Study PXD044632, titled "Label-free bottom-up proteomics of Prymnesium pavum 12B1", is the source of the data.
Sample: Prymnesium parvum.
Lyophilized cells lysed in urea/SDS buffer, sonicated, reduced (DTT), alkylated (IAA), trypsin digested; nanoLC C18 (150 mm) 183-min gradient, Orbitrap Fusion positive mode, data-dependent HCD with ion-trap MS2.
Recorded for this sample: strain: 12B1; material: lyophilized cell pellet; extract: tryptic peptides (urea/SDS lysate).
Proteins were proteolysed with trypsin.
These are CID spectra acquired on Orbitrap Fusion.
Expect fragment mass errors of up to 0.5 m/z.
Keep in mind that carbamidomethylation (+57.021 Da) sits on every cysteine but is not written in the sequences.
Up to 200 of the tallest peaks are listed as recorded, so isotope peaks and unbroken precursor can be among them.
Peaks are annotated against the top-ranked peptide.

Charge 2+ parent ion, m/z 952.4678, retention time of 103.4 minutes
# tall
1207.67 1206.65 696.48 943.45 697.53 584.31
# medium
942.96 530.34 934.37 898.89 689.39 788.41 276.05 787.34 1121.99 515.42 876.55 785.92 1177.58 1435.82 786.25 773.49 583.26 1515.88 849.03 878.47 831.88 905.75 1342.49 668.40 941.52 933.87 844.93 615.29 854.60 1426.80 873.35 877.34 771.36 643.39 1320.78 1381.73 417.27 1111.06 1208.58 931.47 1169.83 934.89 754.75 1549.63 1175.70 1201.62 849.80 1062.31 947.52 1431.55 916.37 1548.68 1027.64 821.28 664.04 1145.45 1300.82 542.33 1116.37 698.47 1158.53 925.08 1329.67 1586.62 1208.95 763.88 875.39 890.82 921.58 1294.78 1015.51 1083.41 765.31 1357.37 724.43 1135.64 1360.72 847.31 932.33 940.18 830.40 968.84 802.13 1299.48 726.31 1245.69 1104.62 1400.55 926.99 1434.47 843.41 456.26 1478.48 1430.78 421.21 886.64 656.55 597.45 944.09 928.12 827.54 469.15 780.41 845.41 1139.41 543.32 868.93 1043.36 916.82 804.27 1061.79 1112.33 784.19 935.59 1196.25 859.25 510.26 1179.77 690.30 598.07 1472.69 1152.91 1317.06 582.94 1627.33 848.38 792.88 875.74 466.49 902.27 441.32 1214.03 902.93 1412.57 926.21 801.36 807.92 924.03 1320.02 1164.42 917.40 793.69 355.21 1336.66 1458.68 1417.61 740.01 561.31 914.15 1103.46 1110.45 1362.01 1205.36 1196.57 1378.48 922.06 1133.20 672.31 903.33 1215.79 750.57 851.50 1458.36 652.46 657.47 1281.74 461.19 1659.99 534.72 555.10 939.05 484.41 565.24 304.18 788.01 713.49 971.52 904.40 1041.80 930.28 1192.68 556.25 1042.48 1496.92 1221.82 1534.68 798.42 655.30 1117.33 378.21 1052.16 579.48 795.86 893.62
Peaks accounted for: {"304.18": "y2", "417.27": "y3", "530.34": "y4", "643.39": "y5", "771.36": "y6", "971.52": "y8", "1215.79": "y10", "1329.67": "y11", "1458.68": "y12", "1515.88": "y13", "689.39": "b6", "1062.31": "b9", "672.31": "b6-17", "801.36": "b7-17", "916.37": "b8-17", "943.45": "precursor-18^2", "690.30": "b6 iso1"}
Rank 1: QLFGENEDEAQLLLER
Est. probability: 0.90
Calculated monoisotopic mass: 1902.9323 Da; Share of listed intensity explained: 10%; Bond coverage: 11 of 15; Organism: Prymnesium parvum; Residues whose order the peaks leave open: Q1-F3, E7-D8, E15-R16